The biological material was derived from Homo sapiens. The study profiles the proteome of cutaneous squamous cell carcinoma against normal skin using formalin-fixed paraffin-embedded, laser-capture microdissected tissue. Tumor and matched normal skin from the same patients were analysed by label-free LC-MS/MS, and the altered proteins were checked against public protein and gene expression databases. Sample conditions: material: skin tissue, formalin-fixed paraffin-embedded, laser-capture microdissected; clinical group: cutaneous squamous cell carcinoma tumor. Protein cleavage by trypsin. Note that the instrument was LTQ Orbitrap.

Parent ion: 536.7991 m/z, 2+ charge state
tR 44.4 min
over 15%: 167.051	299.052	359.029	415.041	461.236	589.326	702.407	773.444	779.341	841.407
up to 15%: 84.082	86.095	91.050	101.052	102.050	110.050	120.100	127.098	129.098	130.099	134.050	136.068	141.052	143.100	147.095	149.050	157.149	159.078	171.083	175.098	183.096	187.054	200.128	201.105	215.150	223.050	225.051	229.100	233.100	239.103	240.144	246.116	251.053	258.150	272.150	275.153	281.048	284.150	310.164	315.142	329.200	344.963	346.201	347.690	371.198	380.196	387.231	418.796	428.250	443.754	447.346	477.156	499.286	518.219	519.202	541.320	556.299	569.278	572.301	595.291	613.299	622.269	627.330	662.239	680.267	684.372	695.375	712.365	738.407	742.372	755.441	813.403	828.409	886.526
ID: GELALKDAQK
Confidence in the match: 98%
Mods: none | Formula: C46H81N13O16 | Theoretical neutral mass: 1071.5924 Da | Mass error: -8.2 ppm | Matched intensity: 27% | Cleavages seen: 6 of 9 | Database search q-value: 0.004 | Source protein: Keratin, type II cytoskeletal 79 (KRT79, Q5XKE5) | Residues: 397-406 | Taxon: Homo sapiens | Residues the ladder does not order: G1-E2, A8-K10
Annotation:
Imm-K-NH3	84.08
Imm-L/I	86.10
a2+	159.08
y3+	346.20
y7++	387.23
int(ALKD)	428.25
y4+	461.24
y9-H2O++	499.29
y5-NH3+	572.30
y5+	589.33
y6+	702.41
y7-H2O+	755.44
y7+	773.44
y8+	886.53